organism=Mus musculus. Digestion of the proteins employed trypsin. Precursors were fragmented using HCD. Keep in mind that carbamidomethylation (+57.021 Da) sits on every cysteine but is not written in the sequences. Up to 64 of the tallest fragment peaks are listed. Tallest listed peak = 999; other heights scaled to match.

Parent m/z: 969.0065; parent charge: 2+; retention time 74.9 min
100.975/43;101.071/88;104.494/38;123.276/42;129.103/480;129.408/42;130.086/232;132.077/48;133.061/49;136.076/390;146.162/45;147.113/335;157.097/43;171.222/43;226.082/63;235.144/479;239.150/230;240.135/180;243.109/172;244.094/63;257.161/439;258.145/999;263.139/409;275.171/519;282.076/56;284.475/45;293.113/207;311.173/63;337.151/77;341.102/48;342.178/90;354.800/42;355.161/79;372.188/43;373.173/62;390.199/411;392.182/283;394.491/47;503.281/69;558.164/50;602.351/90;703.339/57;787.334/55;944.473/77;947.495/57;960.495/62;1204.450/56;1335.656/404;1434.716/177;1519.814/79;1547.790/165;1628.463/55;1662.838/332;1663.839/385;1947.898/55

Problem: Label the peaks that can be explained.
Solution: y1 147.113 | y2 275.171 | y3 390.199 | y4 503.281 | y5 602.351 | b2 263.139 | b3 392.182 | b8 947.495 | b12 1335.656 | b13 1434.716 | b15 1662.838 | y1-H2O 129.103 | y1-NH3 130.086 | y2-H2O 257.161 | y2-NH3 258.145 | y3-H2O 372.188 | y3-NH3 373.173 | a2 235.144 | prec-NH3 2+ 960.495 | int(DQ) 244.094 | int(YE) 293.113 | immonium Q 101.071 | immonium Y 136.076 | b15 iso1 1663.839

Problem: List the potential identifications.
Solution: VYELQASRVSSDVIDQK
Chance of being right: 0.99

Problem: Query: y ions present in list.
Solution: y1, y2, y3, y4 and y5.

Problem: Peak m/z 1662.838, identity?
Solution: m/z 1662.838 = b15; the first 15 residues (VYELQASRVSSDVID), charge 1+.

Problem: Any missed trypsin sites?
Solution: The count is 1, after R8.